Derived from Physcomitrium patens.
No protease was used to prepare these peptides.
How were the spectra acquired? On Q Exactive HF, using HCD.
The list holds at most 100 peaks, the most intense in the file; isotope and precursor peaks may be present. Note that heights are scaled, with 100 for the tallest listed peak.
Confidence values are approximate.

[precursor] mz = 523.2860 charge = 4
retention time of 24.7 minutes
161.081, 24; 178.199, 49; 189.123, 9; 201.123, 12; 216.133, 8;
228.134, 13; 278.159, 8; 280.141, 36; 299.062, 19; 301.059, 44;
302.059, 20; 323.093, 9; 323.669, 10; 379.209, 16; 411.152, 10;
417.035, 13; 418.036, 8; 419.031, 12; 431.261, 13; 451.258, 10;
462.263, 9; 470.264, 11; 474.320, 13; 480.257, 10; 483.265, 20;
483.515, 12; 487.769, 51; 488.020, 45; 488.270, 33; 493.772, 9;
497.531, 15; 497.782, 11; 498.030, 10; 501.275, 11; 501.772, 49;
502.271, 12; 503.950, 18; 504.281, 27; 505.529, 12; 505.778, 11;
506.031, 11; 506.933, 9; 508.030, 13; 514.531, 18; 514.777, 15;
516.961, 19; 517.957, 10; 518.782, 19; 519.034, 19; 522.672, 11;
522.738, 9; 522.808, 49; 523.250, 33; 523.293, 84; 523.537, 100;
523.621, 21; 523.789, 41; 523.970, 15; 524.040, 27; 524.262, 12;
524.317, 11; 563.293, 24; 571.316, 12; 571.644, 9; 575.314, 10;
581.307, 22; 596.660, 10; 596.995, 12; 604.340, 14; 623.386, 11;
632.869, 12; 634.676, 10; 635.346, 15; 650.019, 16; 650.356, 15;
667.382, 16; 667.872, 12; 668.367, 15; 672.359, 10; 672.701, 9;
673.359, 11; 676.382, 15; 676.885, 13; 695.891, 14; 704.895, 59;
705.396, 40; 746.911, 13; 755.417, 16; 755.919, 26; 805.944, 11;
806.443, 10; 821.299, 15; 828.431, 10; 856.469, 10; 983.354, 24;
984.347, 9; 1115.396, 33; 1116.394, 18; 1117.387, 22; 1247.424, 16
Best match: AAHVTTTGSSKKTEFLKNLG
Probability: 99%
Chemical formula: C91H152N26O30
Calculated monoisotopic mass: 2089.1168 Da
Precursor error: -0.9 ppm
Matched intensity: 40%
Bonds covered: 12 of 19
Protein: Enoyl reductase (ER) domain-containing protein (LOC112279286, A0A7I4DHT4)
Ion assignments: y2+ at 189.123 | y4++ at 216.133 | b3+ at 280.141 | b4+ at 379.209 | y4+ at 431.261 | y12+++ at 451.258 | y13+++ at 470.264 | b5+ at 480.257 | y18++++ at 487.769 | y18++++ isotope at 488.020 | y18++++ 2nd isotope at 488.270 | y14+++ at 503.950 | y14+++ isotope at 504.281 | y19++++ at 505.529 | y19++++ isotope at 505.778 | y19++++ 2nd isotope at 506.031 | prec-H2O++++ at 518.782 | prec-NH3++++ at 519.034 | b6-H2O+ at 563.293 | y16+++ at 571.316 | b6+ at 581.307 | b17+++ at 596.660 | b17+++ isotope at 596.995 | y17+++ at 604.340 | y11++ at 632.869 | b18+++ at 634.676 | y18+++ at 650.019 | y18+++ isotope at 650.356 | y12-H2O++ at 667.382 | y12-NH3++ at 667.872 | y12++ at 676.382 | y12++ isotope at 676.885 | y13-H2O++ at 695.891 | y13++ at 704.895 | y13++ isotope at 705.396 | y14-NH3++ at 746.911 | y14++ at 755.417 | y14++ isotope at 755.919 | y15++ at 805.944 | y15++ isotope at 806.443 | y16++ at 856.469